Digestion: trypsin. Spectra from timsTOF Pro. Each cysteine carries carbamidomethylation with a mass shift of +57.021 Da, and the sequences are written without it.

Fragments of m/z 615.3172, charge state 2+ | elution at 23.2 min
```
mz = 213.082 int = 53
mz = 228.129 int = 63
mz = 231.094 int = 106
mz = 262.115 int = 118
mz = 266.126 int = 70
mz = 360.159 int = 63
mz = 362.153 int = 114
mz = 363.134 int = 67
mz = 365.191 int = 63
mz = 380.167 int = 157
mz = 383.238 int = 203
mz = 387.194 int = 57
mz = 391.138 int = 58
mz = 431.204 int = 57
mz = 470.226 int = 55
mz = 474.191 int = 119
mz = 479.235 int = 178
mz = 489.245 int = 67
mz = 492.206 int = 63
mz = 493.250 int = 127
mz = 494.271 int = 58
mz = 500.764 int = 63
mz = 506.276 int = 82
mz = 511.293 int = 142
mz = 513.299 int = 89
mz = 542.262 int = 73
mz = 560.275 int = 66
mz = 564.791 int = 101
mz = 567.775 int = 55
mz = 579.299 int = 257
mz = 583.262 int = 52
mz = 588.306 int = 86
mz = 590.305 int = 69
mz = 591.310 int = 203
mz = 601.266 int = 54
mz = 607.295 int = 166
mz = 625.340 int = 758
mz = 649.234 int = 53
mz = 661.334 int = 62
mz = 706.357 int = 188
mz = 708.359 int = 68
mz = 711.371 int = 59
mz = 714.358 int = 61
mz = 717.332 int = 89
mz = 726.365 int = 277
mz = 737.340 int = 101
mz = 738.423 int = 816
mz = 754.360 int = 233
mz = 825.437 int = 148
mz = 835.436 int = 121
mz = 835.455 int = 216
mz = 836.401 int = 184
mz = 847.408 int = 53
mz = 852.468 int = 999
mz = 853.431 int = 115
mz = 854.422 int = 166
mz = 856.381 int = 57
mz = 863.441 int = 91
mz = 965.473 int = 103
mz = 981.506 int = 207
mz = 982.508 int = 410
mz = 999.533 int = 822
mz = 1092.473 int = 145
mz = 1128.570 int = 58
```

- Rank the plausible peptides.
  TEFNLNQHVK [99%]

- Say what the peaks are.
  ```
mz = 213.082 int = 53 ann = ?
mz = 228.129 int = 63 ann = ?
mz = 231.094 int = 106 ann = b2+
mz = 262.115 int = 118 ann = int FN
mz = 266.126 int = 70 ann = int QH
mz = 360.159 int = 63 ann = b3-H2O+
mz = 362.153 int = 114 ann = ?
mz = 363.134 int = 67 ann = ?
mz = 365.191 int = 63 ann = int QHV
mz = 380.167 int = 157 ann = int NQH
mz = 383.238 int = 203 ann = y3+
mz = 387.194 int = 57 ann = ?
mz = 391.138 int = 58 ann = ?
mz = 431.204 int = 57 ann = ?
mz = 470.226 int = 55 ann = ?
mz = 474.191 int = 119 ann = b4-H2O+
mz = 479.235 int = 178 ann = int NQHV
mz = 489.245 int = 67 ann = int FNLN
mz = 492.206 int = 63 ann = b4+
mz = 493.250 int = 127 ann = int LNQH
mz = 494.271 int = 58 ann = y4-NH3+
mz = 500.764 int = 63 ann = ?
mz = 506.276 int = 82 ann = ?
mz = 511.293 int = 142 ann = y4+
mz = 513.299 int = 89 ann = ?
mz = 542.262 int = 73 ann = b9++
mz = 560.275 int = 66 ann = ?
mz = 564.791 int = 101 ann = y9++
mz = 567.775 int = 55 ann = ?
mz = 579.299 int = 257 ann = ?
mz = 583.262 int = 52 ann = ?
mz = 588.306 int = 86 ann = ?
mz = 590.305 int = 69 ann = ?
mz = 591.310 int = 203 ann = ?
mz = 601.266 int = 54 ann = ?
mz = 607.295 int = 166 ann = ?
mz = 625.340 int = 758 ann = y5+
mz = 649.234 int = 53 ann = ?
mz = 661.334 int = 62 ann = ?
mz = 706.357 int = 188 ann = ?
mz = 708.359 int = 68 ann = ?
mz = 711.371 int = 59 ann = ?
mz = 714.358 int = 61 ann = ?
mz = 717.332 int = 89 ann = ?
mz = 726.365 int = 277 ann = ?
mz = 737.340 int = 101 ann = ?
mz = 738.423 int = 816 ann = y6+
mz = 754.360 int = 233 ann = ?
mz = 825.437 int = 148 ann = ?
mz = 835.436 int = 121 ann = y7-NH3+
mz = 835.455 int = 216 ann = ?
mz = 836.401 int = 184 ann = ?
mz = 847.408 int = 53 ann = ?
mz = 852.468 int = 999 ann = y7+
mz = 853.431 int = 115 ann = ?
mz = 854.422 int = 166 ann = ?
mz = 856.381 int = 57 ann = ?
mz = 863.441 int = 91 ann = ?
mz = 965.473 int = 103 ann = ?
mz = 981.506 int = 207 ann = ?
mz = 982.508 int = 410 ann = y8-NH3+
mz = 999.533 int = 822 ann = y8+
mz = 1092.473 int = 145 ann = ?
mz = 1128.570 int = 58 ann = y9+
```

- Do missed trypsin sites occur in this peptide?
  Count: 0.

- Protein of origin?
  Collagen alpha-1(XII) chain (A0A8C7QTA8, Oncorhynchus mykiss), residues 172 to 181; the same sequence is also encoded elsewhere (other genes: 10).